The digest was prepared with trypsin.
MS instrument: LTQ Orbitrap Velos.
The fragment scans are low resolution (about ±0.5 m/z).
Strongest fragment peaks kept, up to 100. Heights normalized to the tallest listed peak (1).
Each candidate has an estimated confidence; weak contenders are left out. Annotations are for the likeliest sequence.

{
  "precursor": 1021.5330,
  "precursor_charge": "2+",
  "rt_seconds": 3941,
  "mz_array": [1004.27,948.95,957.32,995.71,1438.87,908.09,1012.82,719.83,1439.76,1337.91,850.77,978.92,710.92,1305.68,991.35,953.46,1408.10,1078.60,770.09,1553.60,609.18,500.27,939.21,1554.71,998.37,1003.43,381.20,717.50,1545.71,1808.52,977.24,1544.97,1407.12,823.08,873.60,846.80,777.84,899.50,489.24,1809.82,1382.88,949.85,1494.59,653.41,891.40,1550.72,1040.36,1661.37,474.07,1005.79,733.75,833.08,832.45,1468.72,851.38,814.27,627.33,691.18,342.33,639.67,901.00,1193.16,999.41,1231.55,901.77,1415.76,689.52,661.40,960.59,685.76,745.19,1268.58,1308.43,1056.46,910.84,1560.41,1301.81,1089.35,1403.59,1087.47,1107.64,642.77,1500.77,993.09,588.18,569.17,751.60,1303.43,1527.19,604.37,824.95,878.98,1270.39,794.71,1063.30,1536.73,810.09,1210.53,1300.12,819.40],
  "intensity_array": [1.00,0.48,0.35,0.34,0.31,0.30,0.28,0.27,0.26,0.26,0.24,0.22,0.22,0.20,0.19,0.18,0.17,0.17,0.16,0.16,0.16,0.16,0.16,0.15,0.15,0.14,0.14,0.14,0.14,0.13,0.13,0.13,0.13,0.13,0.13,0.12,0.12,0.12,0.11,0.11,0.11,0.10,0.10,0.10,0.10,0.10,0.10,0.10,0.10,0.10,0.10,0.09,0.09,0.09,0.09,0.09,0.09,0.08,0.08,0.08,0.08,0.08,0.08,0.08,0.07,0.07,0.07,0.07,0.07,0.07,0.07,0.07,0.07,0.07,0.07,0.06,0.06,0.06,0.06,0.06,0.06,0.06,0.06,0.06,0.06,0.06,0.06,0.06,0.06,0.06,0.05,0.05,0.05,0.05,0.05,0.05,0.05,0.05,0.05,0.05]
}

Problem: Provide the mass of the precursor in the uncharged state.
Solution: Result 2041.051 Da; calc: (m/z − 1.00728) × 2.

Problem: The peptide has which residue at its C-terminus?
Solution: That is lysine (K).

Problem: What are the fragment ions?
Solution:
mz,ion
381.20,y3 +FSK
609.18,y5 +EV
850.77,y7 +LK
978.92,y8 +K
1107.64,y9 +E
1337.91,y11 +TE
1438.87,y12 +T
908.09,y15^2 +NFD
342.33,b3 +NLN
489.24,b4 +F
604.37,b5 +D
1305.68,b11
653.41,b11^2
717.50,b12^2 +K
948.95,b16^2
960.59,y8-H2O
1536.73,y13-NH3
1415.76,b12-H2O
1544.97,b13-H2O
1545.71,b13-NH3
1012.82,parent-H2O^2
1439.76,y12 isotope

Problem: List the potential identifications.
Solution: NLNFDTTEEKLKEVFSK (99%)